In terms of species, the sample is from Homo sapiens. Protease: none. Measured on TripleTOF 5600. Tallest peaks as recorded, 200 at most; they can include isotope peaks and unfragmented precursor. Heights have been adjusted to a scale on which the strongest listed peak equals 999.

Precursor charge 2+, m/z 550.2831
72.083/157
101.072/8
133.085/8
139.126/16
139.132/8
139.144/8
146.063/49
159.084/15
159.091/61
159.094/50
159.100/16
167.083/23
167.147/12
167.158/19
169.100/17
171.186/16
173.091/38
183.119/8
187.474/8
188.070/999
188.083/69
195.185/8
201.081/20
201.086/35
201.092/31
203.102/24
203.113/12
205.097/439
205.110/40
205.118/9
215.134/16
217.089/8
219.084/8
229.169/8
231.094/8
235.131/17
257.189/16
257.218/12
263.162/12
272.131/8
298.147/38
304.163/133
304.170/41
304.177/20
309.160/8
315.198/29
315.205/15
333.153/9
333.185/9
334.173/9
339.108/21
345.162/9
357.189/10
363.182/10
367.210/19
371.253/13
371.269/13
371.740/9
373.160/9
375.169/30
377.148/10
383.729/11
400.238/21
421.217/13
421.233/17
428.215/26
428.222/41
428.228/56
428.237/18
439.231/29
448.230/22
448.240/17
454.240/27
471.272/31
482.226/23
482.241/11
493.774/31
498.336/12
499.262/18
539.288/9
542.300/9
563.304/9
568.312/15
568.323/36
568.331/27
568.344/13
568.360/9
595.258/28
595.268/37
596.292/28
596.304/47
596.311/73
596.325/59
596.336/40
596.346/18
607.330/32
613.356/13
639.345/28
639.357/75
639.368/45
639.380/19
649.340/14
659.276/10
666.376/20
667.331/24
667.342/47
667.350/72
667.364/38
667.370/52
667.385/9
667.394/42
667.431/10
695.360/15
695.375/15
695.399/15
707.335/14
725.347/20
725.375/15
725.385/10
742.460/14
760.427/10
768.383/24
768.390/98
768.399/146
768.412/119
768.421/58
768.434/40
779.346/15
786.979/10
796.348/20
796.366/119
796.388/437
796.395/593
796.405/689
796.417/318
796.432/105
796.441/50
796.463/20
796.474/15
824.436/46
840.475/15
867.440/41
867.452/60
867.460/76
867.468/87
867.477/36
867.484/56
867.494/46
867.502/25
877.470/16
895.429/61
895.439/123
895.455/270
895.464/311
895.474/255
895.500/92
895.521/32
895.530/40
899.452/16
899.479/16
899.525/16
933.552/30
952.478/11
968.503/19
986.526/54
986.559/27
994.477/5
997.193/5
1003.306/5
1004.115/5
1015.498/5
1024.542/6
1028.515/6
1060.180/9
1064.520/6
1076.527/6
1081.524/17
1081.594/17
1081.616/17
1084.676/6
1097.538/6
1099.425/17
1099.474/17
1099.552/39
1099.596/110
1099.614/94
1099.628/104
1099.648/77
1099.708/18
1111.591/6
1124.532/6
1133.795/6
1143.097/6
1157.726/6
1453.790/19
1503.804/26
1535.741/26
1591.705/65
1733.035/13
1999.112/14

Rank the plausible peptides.
AEARAPAEVW (confidence 0.99)

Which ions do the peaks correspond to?
72.083 is imm(V); 159.091 is imm(W); 173.091 is a2; 201.086 is b2; 205.097 is y1; 304.163 is y2; 334.173 is b7^2+; 357.189 is internal-EAR; 428.222 is internal-EARA; 428.228 is b4; 439.231 is b9-H2O^2+; 448.230 is b9^2+; 482.241 is b5-NH3; 499.262 is b5; 596.311 is b6; 639.357 is a7; 649.340 is b7-H2O; 667.350 is b7; 768.399 is a8; 796.395 is b8; 867.468 is a9; 895.464 is b9; 899.479 is y8; 1028.515 is y9; 1099.552 is precursor

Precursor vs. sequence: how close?
Calculation gives m/z 550.2802, hence an error of +5.3 ppm.

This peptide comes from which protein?
18S rRNA aminocarboxypropyltransferase (TSR3, Q9UJK0), residues 294 to 303.

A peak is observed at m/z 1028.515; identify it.
m/z 1028.515 is assigned as y9, that is, the last 9 residues (EARAPAEVW), charge 1+.